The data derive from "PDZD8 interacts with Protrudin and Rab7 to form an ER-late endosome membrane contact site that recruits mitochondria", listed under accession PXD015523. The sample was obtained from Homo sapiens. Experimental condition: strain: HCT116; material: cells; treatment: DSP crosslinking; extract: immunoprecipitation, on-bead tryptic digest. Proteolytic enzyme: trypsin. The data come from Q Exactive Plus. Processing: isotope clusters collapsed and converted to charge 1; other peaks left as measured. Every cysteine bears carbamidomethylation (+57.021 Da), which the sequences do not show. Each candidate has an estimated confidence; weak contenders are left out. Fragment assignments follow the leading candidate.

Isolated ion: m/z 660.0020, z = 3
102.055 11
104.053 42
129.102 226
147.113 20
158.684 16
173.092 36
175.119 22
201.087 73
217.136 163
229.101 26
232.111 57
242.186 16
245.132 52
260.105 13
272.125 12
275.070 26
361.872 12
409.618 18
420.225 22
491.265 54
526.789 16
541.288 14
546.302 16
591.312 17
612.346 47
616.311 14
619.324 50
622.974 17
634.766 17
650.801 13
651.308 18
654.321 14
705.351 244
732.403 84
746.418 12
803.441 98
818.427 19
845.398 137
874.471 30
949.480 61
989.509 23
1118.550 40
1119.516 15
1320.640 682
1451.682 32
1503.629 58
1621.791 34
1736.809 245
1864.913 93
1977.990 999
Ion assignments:
| m/z | ion |
|---|---|
| 102.06 | imm. E |
| 175.12 | y1 |
| 242.19 | b2 |
| 546.30 | y4 |
| 746.42 | y6 |
| 1451.68 | y12 |
| 1621.79 | y14 |
| 1736.81 | y15 |
| 1864.91 | y16 |
| 1977.99 | prec |
Candidate peptides:
1. LKDGLCLSESETVNKER [90%]
Mods: only the fixed ones
Formula: C81H140N24O31S
Calculated monoisotopic mass: 1976.9837 Da
Bonds covered: 7 of 16
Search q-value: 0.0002
Residues the ladder does not order: G4-L5, C6-E11, T12-V13, N14-E16